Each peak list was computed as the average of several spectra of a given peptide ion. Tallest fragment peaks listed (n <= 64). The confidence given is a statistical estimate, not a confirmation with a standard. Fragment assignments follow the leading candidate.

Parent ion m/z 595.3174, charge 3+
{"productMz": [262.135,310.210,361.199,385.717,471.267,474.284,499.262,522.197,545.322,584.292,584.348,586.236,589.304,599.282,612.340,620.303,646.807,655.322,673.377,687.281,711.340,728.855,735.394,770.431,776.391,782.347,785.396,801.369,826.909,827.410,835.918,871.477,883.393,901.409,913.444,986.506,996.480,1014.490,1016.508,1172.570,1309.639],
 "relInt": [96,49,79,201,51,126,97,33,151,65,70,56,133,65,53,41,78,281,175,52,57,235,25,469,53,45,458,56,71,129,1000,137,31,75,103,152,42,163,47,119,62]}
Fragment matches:
y14++: 835.918
y7: 770.431
y13++: 785.396
y11++: 655.322
y12++: 728.855
y7++: 385.717
y6: 673.377
b8: 1014.490
y9: 986.506
y5: 545.322
y8: 871.477
prec-H2O+++: 589.304
y14-NH3++: 827.410
y4: 474.284
y10: 1172.570
b7: 913.444
internal TIFH: 499.262
y2: 262.135
y3: 361.199
y14-H2O++: 826.909
a5: 584.348
internal IFHW: 584.292
y11: 1309.639
internal FHWD: 586.236
b5: 612.340
y13-H2O++: 776.391
b3-H2O: 310.210
b8-H2O: 996.480
b10++: 620.303
Top candidate: ITIFHWDTPQALVDK
Assignment confidence: 99%
PTMs: none
Molecular formula: C84H126N20O23
Monoisotopic mass: 1782.9305 Da
Explained intensity: 89%
Bonds covered: 13 of 14

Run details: Origin (species): Zea mays. For these spectra the fragmentation method was CID.